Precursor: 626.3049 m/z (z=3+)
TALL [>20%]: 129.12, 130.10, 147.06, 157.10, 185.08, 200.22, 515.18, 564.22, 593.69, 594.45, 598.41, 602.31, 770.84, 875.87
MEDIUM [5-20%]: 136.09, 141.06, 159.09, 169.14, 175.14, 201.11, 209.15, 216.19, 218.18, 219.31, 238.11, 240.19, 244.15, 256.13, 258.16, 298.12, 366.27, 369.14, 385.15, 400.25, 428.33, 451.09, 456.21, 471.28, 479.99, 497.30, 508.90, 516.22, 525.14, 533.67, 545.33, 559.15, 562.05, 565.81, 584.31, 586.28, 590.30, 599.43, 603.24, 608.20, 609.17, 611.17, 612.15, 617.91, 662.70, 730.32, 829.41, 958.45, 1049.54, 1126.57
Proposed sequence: SPAEAKS(+79.97)PAEVKSPAEAK
How sure: very strong, 99%
Could also be: none
PTMs: phosphorylation on S7 | Calculated mass: 1875.8979 Da | Cleavages seen: 12 of 17 | Source protein: Neurofilament heavy polypeptide (Nefh, P19246) | Protein positions: 691-708 | Observed mass: 1875.893 Da
Explained peaks: y_1 (147.06) | y_2 (218.18) | y_5^2 (258.16) | y_6 (602.31) | y_8 (829.41) | y_9 (958.45) | y_9^2 (479.99) | y_11 (1126.57) | b_2 (185.08) | b_3 (256.13) | b_4 (385.15) | b_5 (456.21) | b_6 (584.31) | y_1-H2O (129.12) | y_4-H2O (400.25) | y_5-H2O (497.30) | y_12-H3PO4^2 (598.41) | b_3-H2O (238.11) | b_11-H3PO4 (1049.54) | a_2 (157.10) | y_5 or y_10^2 (515.18) | y_7 or b_14^2 (730.32) | precursor-H3PO4^3 (593.69)

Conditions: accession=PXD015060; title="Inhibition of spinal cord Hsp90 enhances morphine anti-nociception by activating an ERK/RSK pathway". The sample is from Mus musculus. Sample details: material: spinal cord lysate; extract: SDS-PAGE gel slice, in-gel trypsin digest. Mass spectrometer: Orbitrap Fusion Lumos. Low-resolution MS/MS; allow 0.5 m/z on fragment masses.